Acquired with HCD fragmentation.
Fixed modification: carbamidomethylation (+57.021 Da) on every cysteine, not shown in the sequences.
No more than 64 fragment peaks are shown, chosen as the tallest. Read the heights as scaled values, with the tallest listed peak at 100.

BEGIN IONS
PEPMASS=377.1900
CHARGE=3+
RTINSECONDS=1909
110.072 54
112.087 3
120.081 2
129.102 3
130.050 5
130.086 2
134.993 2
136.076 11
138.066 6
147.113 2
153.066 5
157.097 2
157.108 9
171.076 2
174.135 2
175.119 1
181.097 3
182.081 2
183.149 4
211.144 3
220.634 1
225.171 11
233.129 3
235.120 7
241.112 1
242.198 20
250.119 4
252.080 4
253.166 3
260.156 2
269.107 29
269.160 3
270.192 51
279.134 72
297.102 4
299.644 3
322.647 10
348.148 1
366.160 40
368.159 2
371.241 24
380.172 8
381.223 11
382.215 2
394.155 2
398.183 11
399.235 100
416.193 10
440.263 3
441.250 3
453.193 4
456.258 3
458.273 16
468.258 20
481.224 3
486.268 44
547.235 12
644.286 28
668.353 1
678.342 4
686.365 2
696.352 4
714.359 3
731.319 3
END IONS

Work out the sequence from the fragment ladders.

For the precursor at m/z 377.1900 in charge state 3+, the neutral mass is 1128.548 Da.

y series (read from the C-terminus; start 19.018, water plus a proton):
y1 182.081: +163.063 = Y
y2 279.134: +97.053 = P
y3 416.193: +137.059 = H
y4 547.235: +131.042 = M
y5 644.286: +97.051 = P
y6 731.319: +87.033 = S
From: last y ion; to: whole peptide (MH+); difference: 398.24 = an unassigned stretch

b ladder (N-terminus first), start = proton (1.007):
b2 270.192: +269.185 = possibly L/I + R (order not shown)
b3 399.235: +129.043 = E
b4 486.268: +87.033 = S
b6 714.359: +228.091 = possibly M + P, or N + N (order not shown)
The gap from the last b ion to the whole peptide (MH+, less water) is 397.19, which corresponds to an unassigned stretch

Partial sequence: <269.185>ESPMHPY.

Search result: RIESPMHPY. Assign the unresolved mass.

RI weighs 269.185, for the gap of 269.185.
Its calculated mass is 1128.539 Da, and the precursor gives 1128.548.

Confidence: 90%
Fragment matches: {"110.072": "immonium H", "112.087": "immonium R-NH3", "136.076": "immonium Y", "182.081": "y1+", "235.120": "internal-HP", "241.112": "internal-MH-CO", "242.198": "a2+", "253.166": "b2-NH3+", "269.107": "internal-MH", "270.192": "b2+", "279.134": "y2+", "322.647": "y5++", "366.160": "y6++", "371.241": "a3+", "381.223": "b3-H2O+", "398.183": "y3-H2O+", "399.235": "b3+", "416.193": "y3+", "453.193": "internal-SPMH", "458.273": "a4+", "468.258": "b4-H2O+", "486.268": "b4+", "547.235": "y4+", "644.286": "y5+", "686.365": "a6+", "696.352": "b6-H2O+", "714.359": "b6+", "731.319": "y6+"}